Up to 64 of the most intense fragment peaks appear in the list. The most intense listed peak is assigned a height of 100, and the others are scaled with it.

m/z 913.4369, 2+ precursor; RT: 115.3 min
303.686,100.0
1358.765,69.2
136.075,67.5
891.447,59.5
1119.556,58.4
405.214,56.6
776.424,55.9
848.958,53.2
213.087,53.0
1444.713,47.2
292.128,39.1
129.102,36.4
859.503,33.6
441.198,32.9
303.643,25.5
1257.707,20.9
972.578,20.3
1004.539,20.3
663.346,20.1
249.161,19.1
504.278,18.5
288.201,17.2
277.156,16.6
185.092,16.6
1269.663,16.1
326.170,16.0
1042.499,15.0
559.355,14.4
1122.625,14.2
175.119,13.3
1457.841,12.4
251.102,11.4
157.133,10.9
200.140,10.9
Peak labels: imm Y 136.08, y1 175.12, b2 251.10, int. PDI 326.17, int. PDID 441.20, y5 663.35, y6 776.42, y7 891.45, y8 1004.54, y9 1119.56, y12 1444.71
Proposed sequence: YSMPDIDIDLPDIYR [99%]
Formula: C82H124N18O27S | Precursor error: -0.6 ppm | Residues the ladder does not order: Y1-S2, P4-I6, P11-Y14

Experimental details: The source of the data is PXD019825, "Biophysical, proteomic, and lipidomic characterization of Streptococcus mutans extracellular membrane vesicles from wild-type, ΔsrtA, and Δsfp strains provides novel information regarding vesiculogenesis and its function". The sample material stems from Streptococcus mutans serotype C. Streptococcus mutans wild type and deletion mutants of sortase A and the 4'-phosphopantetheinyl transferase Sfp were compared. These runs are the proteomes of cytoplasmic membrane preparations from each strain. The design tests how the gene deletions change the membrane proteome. Sample details: material: cytoplasmic membrane; medium: Terleckyj defined medium; genotype: wild type. enzyme=trypsin. For these measurements the instrument was Q Exactive HF.